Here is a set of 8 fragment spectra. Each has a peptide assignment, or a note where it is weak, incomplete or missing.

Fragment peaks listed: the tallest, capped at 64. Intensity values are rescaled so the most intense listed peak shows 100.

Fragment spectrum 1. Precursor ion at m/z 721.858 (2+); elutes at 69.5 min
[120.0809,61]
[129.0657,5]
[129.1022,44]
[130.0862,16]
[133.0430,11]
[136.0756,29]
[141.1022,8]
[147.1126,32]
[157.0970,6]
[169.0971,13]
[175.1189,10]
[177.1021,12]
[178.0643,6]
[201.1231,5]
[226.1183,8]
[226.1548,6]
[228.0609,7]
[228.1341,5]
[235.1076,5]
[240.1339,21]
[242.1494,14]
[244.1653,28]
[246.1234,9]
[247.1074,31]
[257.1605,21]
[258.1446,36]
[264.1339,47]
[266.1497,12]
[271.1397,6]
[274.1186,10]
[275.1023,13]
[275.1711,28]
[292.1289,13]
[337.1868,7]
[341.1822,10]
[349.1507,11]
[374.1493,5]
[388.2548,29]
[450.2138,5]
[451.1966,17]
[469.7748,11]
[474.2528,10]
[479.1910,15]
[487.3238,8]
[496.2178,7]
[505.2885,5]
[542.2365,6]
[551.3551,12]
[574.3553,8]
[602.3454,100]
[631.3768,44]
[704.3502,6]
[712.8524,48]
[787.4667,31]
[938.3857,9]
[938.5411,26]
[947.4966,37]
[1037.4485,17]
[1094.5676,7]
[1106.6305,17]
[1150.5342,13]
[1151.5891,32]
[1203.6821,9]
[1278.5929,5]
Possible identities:
#1 QYGFC[Carbamidomethyl]K[Formyl]GSVIQK (confidence 90%)
Modifications: carbamidomethylation on C5 and formylation on K6 | Molecular formula: C64H99N17O19S | Calculated monoisotopic mass: 1441.7024 Da | Explained intensity: 62% | Species: Bos taurus
Annotated peaks:
- 120.0809: imm(F)
- 129.1022: y1-H2O
- 130.0862: y1-NH3
- 133.0430: imm(C(cam))
- 136.0756: imm(Y)
- 147.1126: y1
- 242.1494: internal IQ
- 257.1605: y2-H2O
- 258.1446: y2-NH3
- 264.1339: a2
- 274.1186: b2-H2O
- 275.1023: b2-NH3
- 275.1711: y2
- 292.1289: b2
- 349.1507: b3
- 374.1493: internal C[Carbamidomethyl]K[Formyl]G
- 388.2548: y3
- 474.2528: y8^2+
- 479.1910: b4-NH3
- 487.3238: y4
- 496.2178: b4
- 574.3553: y5
- 631.3768: y6
- 712.8524: prec-H2O^2+
- 787.4667: y7
- 938.3857: b8-H2O
- 947.4966: y8
- 1037.4485: b9-H2O
- 1094.5676: y9
- 1150.5342: b10-H2O
- 1151.5891: y10
- 1278.5929: b11-H2O

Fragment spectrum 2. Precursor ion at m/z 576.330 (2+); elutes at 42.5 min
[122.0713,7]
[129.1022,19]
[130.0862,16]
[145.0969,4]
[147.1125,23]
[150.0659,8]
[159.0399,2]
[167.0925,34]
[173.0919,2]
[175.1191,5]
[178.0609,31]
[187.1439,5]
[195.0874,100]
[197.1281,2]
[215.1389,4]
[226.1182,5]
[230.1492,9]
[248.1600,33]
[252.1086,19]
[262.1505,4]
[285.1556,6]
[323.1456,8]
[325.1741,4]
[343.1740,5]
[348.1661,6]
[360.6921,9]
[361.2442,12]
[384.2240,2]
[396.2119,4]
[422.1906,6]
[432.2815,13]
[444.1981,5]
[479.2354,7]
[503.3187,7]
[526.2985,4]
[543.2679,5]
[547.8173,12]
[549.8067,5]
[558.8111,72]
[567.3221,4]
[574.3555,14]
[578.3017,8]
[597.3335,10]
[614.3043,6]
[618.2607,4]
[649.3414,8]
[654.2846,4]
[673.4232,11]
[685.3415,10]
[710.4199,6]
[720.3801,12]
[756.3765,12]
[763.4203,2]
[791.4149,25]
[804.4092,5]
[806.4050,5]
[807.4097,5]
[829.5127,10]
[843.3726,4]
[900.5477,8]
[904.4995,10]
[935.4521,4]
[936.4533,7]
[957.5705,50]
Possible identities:
#1 GHGAK[Formyl]VAAALTK (confidence 90%)
Modifications: formylation on K5 | Molecular formula: C50H86N16O15 | Calculated monoisotopic mass: 1150.6459 Da | Explained intensity: 66% | Species: Bos taurus
Annotated peaks:
- 129.1022: y1-H2O
- 130.0862: y1-NH3
- 147.1125: y1
- 167.0925: a2
- 187.1439: internal LT-CO
- 195.0874: b2
- 197.1281: internal LT-H2O
- 215.1389: internal LT
- 230.1492: y2-H2O
- 248.1600: y2
- 252.1086: b3
- 285.1556: internal GAK[Formyl]
- 323.1456: b4
- 325.1741: b7^2+
- 360.6921: b8^2+
- 361.2442: y3
- 384.2240: internal GAK[Formyl]V
- 396.2119: b9^2+
- 432.2815: y4
- 479.2354: b5
- 503.3187: y5
- 547.8173: y11^2+
- 567.3221: prec-H2O^2+
- 574.3555: y6
- 578.3017: b6
- 649.3414: b7
- 673.4232: y7
- 720.3801: b8
- 763.4203: a9
- 791.4149: b9
- 829.5127: y8
- 900.5477: y9
- 904.4995: b10
- 957.5705: y10

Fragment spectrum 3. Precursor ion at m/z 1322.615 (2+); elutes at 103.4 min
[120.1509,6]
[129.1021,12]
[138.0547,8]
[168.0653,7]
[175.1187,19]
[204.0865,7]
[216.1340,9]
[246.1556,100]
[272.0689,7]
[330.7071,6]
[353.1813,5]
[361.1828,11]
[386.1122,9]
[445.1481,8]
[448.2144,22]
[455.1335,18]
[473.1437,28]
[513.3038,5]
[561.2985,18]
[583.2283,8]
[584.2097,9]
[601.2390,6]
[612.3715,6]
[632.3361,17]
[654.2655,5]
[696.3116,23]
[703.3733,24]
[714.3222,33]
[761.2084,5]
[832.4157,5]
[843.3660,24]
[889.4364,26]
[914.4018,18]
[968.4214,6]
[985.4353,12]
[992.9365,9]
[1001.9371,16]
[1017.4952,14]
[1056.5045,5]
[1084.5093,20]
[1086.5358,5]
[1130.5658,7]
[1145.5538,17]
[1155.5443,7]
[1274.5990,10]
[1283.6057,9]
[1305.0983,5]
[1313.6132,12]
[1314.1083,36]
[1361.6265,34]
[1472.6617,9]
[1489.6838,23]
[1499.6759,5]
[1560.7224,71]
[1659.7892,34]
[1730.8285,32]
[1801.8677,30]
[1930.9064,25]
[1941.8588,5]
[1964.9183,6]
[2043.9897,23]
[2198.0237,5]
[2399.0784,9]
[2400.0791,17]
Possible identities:
#1 C[Carbamidomethyl]Q[Ammonia-loss]NSKLEAAVAQSEQQGEAALSDAR (confidence 50%)
#2 C[Carbamidomethyl]QN[Ammonia-loss]SKLEAAVAQSEQQGEAALSDAR (confidence 25%)
#3 other (confidence 25%)
Annotated peaks (best match):
- 175.1187: y1
- 216.1340: internal SK
- 246.1556: y2
- 272.0689: b2
- 361.1828: y3
- 386.1122: b3
- 445.1481: a4
- 448.2144: y4
- 455.1335: b4-H2O
- 473.1437: b4
- 561.2985: y5
- 583.2283: b5-H2O
- 584.2097: b5-NH3
- 601.2390: b5
- 632.3361: y6
- 696.3116: b6-H2O
- 703.3733: y7
- 714.3222: b6
- 832.4157: y8
- 843.3660: b7
- 889.4364: y9
- 914.4018: b8
- 968.4214: b9-NH3
- 985.4353: b9
- 1017.4952: y10
- 1084.5093: b10
- 1145.5538: y11
- 1155.5443: b11
- 1274.5990: y12
- 1283.6057: b12
- 1313.6132: prec-H2O^2+
- 1314.1083: prec-NH3^2+
- 1361.6265: y13
- 1472.6617: y14-NH3
- 1489.6838: y14
- 1499.6759: b14
- 1560.7224: y15
- 1659.7892: y16
- 1730.8285: y17
- 1801.8677: y18
- 1930.9064: y19
- 1941.8588: b18
- 2043.9897: y20
- 2399.0784: b23
- 2400.0791: b23 isotope

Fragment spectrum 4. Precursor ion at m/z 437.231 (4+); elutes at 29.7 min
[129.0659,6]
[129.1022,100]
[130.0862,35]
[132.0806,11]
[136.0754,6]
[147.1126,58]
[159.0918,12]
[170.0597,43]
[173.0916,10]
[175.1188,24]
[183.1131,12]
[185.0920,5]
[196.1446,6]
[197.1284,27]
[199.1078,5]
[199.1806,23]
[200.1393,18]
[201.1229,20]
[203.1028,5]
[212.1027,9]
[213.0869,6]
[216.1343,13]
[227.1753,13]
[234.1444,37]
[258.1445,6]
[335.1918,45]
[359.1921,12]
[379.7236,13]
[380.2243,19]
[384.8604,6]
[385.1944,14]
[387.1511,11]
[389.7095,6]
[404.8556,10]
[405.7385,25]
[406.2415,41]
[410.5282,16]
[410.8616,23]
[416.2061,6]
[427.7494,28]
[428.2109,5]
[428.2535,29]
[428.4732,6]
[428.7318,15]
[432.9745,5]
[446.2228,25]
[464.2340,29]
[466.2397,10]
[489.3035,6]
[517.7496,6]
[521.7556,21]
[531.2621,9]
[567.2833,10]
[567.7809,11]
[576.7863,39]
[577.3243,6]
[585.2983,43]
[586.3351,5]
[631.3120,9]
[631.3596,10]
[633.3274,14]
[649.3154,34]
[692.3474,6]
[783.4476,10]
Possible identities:
#1 [Carbamyl]-KRPETKPSSDLETSK (confidence 80%)
#2 KRPETK[Carbamyl]PSSDLETSK (confidence 5%)
#3 other (confidence 15%)
Species: Homo sapiens
Annotated peaks (best match):
- 129.1022: y1-H2O
- 130.0862: y1-NH3
- 147.1126: y1
- 159.0918: y3-H2O^2+
- 216.1343: y2-H2O
- 234.1444: y2
- 335.1918: y3
- 359.1921: internal ETK
- 387.1511: internal PSSD
- 432.9745: prec-NH3^4+
- 446.2228: y4-H2O
- 464.2340: y4
- 576.7863: b10-NH3^2+
- 577.3243: y5
- 585.2983: b10^2+
- 633.3274: b11-NH3^2+
- 692.3474: y6
- 783.4476: b6

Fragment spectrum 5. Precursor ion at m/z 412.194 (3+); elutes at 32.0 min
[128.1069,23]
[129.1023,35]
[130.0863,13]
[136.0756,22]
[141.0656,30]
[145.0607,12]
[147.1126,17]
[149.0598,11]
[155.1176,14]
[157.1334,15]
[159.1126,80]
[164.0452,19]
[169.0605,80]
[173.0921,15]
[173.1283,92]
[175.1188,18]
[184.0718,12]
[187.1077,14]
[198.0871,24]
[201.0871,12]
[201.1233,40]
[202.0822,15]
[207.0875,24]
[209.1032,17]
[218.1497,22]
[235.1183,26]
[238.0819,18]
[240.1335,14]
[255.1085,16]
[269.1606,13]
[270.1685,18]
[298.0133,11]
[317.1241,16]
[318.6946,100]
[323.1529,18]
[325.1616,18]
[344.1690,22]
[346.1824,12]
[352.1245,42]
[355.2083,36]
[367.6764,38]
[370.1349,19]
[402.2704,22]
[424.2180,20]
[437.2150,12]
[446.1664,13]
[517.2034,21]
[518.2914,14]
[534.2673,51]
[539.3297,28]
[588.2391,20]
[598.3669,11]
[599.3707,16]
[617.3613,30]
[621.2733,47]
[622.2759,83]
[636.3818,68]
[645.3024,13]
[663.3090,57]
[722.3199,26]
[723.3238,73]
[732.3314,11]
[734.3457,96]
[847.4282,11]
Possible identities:
#1 EGGGSLAEYH[Oxidation]AK (confidence 40%)
#2 other (confidence 60%)
Annotated peaks:
- 129.1023: y1-H2O
- 130.0863: y1-NH3
- 136.0756: imm(Y)
- 147.1126: y1
- 169.0605: b2-H2O
- 184.0718: internal GGS-H2O
- 201.1233: y2-NH3
- 202.0822: internal GGS
- 218.1497: y2
- 323.1529: y5-H2O^2+
- 367.6764: y6^2+
- 370.1349: b5-H2O
- 424.2180: y7^2+
- 446.1664: internal EYH[Oxidation]
- 517.2034: internal AEYH[Oxidation]
- 534.2673: y4
- 645.3024: y5-H2O
- 663.3090: y5
- 734.3457: y6
- 847.4282: y7

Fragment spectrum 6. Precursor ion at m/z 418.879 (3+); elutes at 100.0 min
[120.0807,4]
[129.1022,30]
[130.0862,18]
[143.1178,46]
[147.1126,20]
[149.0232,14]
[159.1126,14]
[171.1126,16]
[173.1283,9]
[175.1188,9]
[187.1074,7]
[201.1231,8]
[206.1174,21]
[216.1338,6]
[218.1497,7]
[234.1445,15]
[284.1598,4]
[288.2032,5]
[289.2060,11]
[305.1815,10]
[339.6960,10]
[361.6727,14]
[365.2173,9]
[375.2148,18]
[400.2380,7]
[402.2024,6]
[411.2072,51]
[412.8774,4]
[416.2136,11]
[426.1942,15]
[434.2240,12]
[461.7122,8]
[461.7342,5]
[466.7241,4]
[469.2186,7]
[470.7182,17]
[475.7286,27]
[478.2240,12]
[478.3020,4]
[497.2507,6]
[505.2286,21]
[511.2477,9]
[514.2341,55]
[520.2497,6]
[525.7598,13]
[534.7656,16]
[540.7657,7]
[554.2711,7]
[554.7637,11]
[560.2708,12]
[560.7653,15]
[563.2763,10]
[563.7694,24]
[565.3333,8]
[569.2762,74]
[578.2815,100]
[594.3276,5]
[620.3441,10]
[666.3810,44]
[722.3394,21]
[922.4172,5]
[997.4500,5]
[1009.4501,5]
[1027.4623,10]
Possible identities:
#1 VSILAAIDEASK, carrying a calcium ion in place of two protons (+37.947 Da) at an undetermined site (confidence 90%)
Species: Bos taurus
Annotated peaks:
- 129.1022: y1-H2O
- 130.0862: y1-NH3
- 147.1126: y1
- 159.1126: a2
- 187.1074: b2
- 216.1338: y2-H2O
- 234.1445: y2
- 305.1815: y3
- 412.8774: prec-H2O^3+
- 416.2136: y4-H2O
- 434.2240: y4
- 469.2186: y9-H2O^2+
- 478.2240: y9^2+
- 525.7598: y10-H2O^2+
- 534.7656: y10^2+
- 569.2762: y11-H2O^2+
- 578.2815: y11^2+

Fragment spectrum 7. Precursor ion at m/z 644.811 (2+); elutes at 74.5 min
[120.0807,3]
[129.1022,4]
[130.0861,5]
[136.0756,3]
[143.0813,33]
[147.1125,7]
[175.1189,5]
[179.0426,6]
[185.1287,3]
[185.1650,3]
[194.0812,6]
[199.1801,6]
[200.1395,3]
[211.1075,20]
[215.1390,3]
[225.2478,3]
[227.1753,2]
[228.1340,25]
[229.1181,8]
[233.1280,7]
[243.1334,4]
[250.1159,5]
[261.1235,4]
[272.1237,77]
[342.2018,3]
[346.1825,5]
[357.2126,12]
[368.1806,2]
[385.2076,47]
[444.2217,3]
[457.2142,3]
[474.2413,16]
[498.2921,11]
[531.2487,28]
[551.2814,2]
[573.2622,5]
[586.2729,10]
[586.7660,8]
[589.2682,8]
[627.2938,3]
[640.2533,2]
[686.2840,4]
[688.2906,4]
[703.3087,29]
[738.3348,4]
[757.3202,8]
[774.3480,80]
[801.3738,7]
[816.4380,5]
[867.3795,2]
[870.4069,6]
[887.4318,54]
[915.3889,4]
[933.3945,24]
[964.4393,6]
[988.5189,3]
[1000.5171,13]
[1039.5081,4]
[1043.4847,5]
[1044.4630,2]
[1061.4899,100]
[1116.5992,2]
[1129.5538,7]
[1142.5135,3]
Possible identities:
#1 VQPYLDEFQK, carrying a sodium ion in place of a proton (+21.982 Da) at an undetermined site (confidence 90%)
Species: Bos taurus
Annotated peaks:
- 120.0807: imm(F)
- 129.1022: y1-H2O
- 130.0861: y1-NH3
- 136.0756: imm(Y)
- 147.1125: y1
- 200.1395: a2
- 211.1075: b2-NH3
- 228.1340: b2
- 531.2487: y8^2+
- 551.2814: y4
- 586.2729: y9-H2O^2+
- 586.7660: y9-NH3^2+
- 640.2533: internal PYLD[Cation:Na]E
- 688.2906: y5
- 801.3738: y6
- 867.3795: b7
- 964.4393: y7
- 1043.4847: y8-H2O
- 1044.4630: y8-NH3
- 1061.4899: y8
- 1142.5135: b9

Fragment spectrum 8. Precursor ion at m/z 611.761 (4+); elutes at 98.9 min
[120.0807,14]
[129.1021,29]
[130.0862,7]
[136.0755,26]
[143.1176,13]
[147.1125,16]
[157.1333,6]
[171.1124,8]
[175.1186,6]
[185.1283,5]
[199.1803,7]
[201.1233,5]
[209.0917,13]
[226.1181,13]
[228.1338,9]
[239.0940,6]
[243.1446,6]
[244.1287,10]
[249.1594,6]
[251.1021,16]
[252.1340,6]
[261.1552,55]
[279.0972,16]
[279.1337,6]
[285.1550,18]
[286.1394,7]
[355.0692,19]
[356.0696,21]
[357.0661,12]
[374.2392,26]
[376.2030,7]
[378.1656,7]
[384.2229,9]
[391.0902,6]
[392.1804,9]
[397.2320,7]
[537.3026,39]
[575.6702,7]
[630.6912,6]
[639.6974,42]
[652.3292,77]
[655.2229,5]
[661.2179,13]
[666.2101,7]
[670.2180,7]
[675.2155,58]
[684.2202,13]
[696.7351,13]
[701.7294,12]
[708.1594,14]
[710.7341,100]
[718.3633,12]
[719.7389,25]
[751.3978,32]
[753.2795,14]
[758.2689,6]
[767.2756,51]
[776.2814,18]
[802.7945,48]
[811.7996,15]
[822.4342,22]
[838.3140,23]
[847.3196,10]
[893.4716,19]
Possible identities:
#1 EPAC[Carbamidomethyl]DDPDTEQAALAAVDYINK, carrying a calcium ion in place of two protons (+37.947 Da) at an undetermined site (confidence 40%)
#2 other (confidence 60%)
Annotated peaks:
- 129.1021: y1-H2O
- 130.0862: y1-NH3
- 136.0755: imm(Y)
- 147.1125: y1
- 209.0917: b2-H2O
- 243.1446: y2-H2O
- 244.1287: y2-NH3
- 261.1552: y2
- 286.1394: internal AVD
- 374.2392: y3
- 376.2030: y6^2+
- 378.1656: internal VDY
- 384.2229: internal QAAL
- 391.0902: internal C[Carbamidomethyl]DD
- 392.1804: internal DYI
- 537.3026: y4
- 652.3292: y5
- 670.2180: b6-H2O
- 751.3978: y6
- 822.4342: y7
- 893.4716: y8

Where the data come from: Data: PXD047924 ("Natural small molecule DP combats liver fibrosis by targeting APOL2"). Taxon: Homo sapiens. Sample details: strain: LX-2; material: hepatic stellate cells (live-cell labeling); comparison: 20 µM DP-PT probe versus 20 µM DP-PT probe plus 100 µM DP. The digestion used trypsin. MS instrument: Q Exactive | fragmentation: HCD.